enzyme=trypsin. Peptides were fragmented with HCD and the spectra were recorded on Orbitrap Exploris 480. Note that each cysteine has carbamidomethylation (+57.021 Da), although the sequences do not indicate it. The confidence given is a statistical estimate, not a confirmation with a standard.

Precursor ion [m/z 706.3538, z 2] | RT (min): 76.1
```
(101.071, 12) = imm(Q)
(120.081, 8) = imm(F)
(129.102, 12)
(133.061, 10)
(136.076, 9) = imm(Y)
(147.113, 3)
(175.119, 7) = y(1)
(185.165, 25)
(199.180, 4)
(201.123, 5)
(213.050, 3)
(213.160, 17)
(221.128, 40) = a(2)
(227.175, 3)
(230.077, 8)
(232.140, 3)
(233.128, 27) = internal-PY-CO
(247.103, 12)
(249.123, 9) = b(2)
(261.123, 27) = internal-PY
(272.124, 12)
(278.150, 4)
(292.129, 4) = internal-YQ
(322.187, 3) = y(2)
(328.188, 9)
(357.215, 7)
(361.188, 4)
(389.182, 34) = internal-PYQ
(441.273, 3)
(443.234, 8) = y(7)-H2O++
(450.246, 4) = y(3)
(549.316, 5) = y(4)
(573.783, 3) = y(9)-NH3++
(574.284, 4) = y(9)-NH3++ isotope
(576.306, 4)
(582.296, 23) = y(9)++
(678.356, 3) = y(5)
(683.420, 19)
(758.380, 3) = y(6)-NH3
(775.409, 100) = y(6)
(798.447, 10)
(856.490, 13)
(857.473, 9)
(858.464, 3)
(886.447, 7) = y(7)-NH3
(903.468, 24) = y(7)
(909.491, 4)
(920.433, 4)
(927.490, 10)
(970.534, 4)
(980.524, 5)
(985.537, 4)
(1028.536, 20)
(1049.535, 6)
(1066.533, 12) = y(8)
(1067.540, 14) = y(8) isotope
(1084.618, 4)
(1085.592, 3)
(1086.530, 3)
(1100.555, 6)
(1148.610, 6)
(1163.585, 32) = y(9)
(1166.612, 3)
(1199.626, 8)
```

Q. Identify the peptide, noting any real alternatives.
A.
1. TFPYQPEVQFR (99%)

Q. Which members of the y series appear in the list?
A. y1, y2, y3, y4, y5, y6, y7, y8 and y9.

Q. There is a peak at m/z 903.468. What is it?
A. m/z 903.468 is assigned as y(7), that is, the last 7 residues (QPEVQFR), charge 1+.

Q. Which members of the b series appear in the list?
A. b2.

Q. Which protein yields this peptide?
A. Carbohydrate-binding domain-containing protein (DWX27_01765, A0A3E4KS58, Bacteroides intestinalis), residues 75 to 85.